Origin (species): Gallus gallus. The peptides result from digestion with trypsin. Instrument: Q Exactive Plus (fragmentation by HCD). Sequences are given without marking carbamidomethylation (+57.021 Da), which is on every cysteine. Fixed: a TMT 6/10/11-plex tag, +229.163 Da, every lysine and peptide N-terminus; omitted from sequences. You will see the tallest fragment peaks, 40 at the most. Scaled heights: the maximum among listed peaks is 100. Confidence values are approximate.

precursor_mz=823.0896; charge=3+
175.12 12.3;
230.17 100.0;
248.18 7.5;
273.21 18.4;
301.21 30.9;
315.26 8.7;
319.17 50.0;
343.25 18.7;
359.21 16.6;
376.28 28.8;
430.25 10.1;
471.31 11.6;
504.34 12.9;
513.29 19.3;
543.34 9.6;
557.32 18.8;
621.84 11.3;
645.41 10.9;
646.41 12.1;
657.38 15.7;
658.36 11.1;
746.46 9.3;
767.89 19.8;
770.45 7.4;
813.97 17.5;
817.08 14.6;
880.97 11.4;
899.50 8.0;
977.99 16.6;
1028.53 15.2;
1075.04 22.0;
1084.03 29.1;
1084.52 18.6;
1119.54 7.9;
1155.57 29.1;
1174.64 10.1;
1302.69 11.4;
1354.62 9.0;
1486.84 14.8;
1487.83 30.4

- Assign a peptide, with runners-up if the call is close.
  APDQKDEYELLCLDGSR
How sure: 99%

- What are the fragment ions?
  y1 = 175.12, tag ion = 230.17, a1 = 273.21, b1 = 301.21, y3 = 319.17, b3 = 513.29, b6(2+) = 557.32, b7(2+) = 621.84, b9(2+) = 767.89, parent-H2O(3+) = 817.08, b11(2+) = 880.97, y14(2+) = 977.99, b14(2+) = 1075.04, y16(2+) = 1084.03, y11 = 1354.62

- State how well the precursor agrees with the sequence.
  Theoretical m/z = 823.0895, thus error = +0.1 ppm.

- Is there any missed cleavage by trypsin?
  n = 1; after K5.